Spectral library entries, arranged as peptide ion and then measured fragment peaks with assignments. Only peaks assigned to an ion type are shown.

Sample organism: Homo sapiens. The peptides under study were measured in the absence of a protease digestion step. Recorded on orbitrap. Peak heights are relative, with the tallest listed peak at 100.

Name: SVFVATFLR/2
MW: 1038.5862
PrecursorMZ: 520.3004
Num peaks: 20
120.081 100 F immonium
158.092 4 y1-NH3
159.113 89 a2
173.092 8 AT internal
175.119 21 y1
187.108 31 b2
219.149 35 VF-CO internal
247.145 10 VF internal
249.124 4 TF internal
271.177 9 y2-NH3
302.150 8 ATF-H2O internal
320.161 4 ATF internal
334.176 10 b3
418.245 5 y3-NH3
435.272 9 y3
536.319 22 y4
589.346 6 y5-H2O
607.356 100 y5
706.425 58 y6
853.493 90 y7
ID confidence: 0.99

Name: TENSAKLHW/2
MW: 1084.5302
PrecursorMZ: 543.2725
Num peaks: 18
110.072 40 H immonium
159.092 22 W immonium
200.140 5 AK internal
203.103 100 a2
205.098 17 y1
231.098 41 b2
251.151 18 LH internal
273.120 5 NSA internal
317.146 8 a3
324.147 8 y2-H2O
342.157 49 y2
455.242 12 y3
583.336 8 y4
654.373 10 y5
741.404 21 y6
744.390 8 b7
838.422 5 y7-NH3
855.450 21 y7
ID confidence: 0.99

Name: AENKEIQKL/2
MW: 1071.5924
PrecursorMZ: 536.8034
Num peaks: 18
84.081 38 K-NH3 immonium
101.072 8 Q immonium
102.055 16 E immonium
173.092 61 a2
201.087 40 b2
260.197 40 y2
315.130 7 b3
371.229 7 y3-NH3
499.286 7 KEIQ internal
528.291 13 parent-NH3²⁺
554.256 12 b5-H2O
572.268 24 b5
630.383 12 y5
685.350 46 b6
758.475 8 y6
813.407 33 b7
872.521 58 y7
1072.597 100 parent
ID confidence: 0.99